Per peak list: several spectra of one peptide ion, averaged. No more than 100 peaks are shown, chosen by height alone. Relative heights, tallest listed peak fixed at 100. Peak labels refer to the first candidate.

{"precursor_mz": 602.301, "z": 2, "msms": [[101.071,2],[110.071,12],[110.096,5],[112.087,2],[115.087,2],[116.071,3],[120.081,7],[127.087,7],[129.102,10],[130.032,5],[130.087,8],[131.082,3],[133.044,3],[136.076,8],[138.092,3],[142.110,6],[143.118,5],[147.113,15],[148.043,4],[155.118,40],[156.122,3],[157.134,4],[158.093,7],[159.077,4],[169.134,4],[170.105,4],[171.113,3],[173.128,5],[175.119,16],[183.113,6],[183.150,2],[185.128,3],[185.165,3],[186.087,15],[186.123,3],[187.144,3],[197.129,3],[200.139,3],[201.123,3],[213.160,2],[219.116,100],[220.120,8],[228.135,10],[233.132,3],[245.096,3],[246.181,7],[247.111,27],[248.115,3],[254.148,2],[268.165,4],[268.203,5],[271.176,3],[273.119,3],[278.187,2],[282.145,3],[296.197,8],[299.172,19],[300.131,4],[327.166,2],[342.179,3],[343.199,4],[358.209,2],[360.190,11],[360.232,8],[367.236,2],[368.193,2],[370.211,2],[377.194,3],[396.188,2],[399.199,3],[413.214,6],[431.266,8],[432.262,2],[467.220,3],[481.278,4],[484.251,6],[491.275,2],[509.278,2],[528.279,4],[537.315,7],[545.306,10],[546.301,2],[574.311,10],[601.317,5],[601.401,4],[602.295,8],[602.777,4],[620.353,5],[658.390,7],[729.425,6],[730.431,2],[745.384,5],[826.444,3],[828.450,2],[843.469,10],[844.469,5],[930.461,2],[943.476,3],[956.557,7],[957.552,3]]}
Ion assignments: 175.119 y1 +R | 620.353 y5 | 828.450 y7 +AH | 943.476 y8 +D | 158.093 y1-NH3 | 271.176 y2-NH3 | 197.129 b2-CH4SO | 233.132 a2 | 602.295 parent^2 | 110.071 H immonium | 112.087 R-NH3 immonium | 120.081 F immonium
Putative IDs:
#1 M[+15.9949]LDAHANFLR (strong)
PTMs: oxidation on M1
Monoisotopic mass: 1202.5866 Da
Bond coverage: 4 of 9
Source protein: Peptidoglycan-associated lipoprotein (pal, P0A912)
Protein positions: 87-96
Species: Escherichia coli
Stretches of unproven order: M1-L2, A4-H5, A6-L9

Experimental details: Species: Escherichia coli. These are HCD spectra.